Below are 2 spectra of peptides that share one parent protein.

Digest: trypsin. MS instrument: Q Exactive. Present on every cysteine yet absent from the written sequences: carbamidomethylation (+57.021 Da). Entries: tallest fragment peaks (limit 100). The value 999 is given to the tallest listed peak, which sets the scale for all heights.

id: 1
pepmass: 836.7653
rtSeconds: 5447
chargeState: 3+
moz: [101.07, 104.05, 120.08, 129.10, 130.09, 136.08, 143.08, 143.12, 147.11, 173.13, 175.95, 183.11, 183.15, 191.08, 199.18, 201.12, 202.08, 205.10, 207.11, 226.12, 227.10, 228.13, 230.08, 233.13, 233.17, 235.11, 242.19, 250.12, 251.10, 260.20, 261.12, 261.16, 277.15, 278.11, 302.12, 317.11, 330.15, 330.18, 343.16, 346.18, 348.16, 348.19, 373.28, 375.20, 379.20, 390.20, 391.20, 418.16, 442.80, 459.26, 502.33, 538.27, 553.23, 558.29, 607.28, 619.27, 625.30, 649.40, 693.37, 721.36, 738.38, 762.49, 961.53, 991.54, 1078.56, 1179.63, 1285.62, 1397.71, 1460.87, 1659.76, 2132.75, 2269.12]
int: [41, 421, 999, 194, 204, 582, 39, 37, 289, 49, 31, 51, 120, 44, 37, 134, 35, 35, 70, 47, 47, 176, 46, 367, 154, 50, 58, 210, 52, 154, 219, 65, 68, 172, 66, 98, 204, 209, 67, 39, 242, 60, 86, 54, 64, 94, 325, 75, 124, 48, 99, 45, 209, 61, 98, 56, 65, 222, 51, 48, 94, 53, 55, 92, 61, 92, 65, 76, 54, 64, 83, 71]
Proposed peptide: LSFINYIPYSMTSNDIFEILK (prob. 99%)
Peak assignments:
- M immonium, 104.05
- F immonium, 120.08
- y1-H2O, 129.10
- y1-NH3, 130.09
- Y immonium, 136.08
- y1, 147.11
- a2, 173.13
- b2-H2O, 183.11
- b2, 201.12
- int SN, 202.08
- int SF-CO, 207.11
- int IN, 228.13
- int ND, 230.08
- int PY-CO, 233.13
- int FI-CO, 233.17
- int SF, 235.11
- y2-H2O, 242.19
- int NY-CO, 250.12
- int YS, 251.10
- y2, 260.20
- int PY, 261.12
- int FI, 261.16
- int YI, 277.15
- int NY, 278.11
- int SND, 317.11
- int PYS-H2O, 330.15
- b3-H2O, 330.18
- int NDI, 343.16
- int PYS, 348.16
- b3, 348.19
- y3, 373.28
- int FIN, 375.20
- int IFE, 390.20
- int INY, 391.20
- int TSND, 418.16
- y4, 502.33
- b5-NH3, 558.29
- y5, 649.40
- b6-NH3, 721.36
- b6, 738.38
- y6, 762.49
- y8, 991.54
- y9, 1078.56
- y10, 1179.63
- y12, 1397.71

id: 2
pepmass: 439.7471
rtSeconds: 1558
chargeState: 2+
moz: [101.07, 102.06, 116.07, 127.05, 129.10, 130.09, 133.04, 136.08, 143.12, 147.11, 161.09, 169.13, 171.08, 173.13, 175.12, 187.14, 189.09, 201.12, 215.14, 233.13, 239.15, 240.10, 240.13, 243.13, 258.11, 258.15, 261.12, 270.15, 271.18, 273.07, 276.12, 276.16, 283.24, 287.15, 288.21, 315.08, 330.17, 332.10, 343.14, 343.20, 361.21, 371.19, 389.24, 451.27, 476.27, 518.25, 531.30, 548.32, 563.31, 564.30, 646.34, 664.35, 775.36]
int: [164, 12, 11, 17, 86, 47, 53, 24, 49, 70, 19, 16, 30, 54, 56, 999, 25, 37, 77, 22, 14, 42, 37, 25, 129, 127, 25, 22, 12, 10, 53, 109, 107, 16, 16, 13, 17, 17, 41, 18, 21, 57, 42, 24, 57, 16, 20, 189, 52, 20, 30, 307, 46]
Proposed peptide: TITSSLEK (prob. 99%)
Peak assignments:
- E immonium, 102.06
- y1-H2O, 129.10
- y1-NH3, 130.09
- y1, 147.11
- int TS-CO, 161.09
- int TS-H2O, 171.08
- int SL-CO, 173.13
- a2, 187.14
- int TS, 189.09
- int SL, 201.12
- b2, 215.14
- int LE, 243.13
- int TSS-H2O, 258.11
- y2-H2O, 258.15
- int TSS, 276.12
- y2, 276.16
- int SLE, 330.17
- y3, 389.24
- y4, 476.27
- y5, 563.31
- y6-H2O, 646.34
- y6, 664.35

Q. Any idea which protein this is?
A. Alcohol dehydrogenase, iron-dependent (FUT82_01120, A0A0B7GWS6, Treponema phagedenis).

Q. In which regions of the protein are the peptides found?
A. TITSSLEK (49-56), LSFINYIPYSMTSNDIFEILK (359-379).

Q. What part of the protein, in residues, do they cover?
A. Out of 382 residues, 29; that is 8%.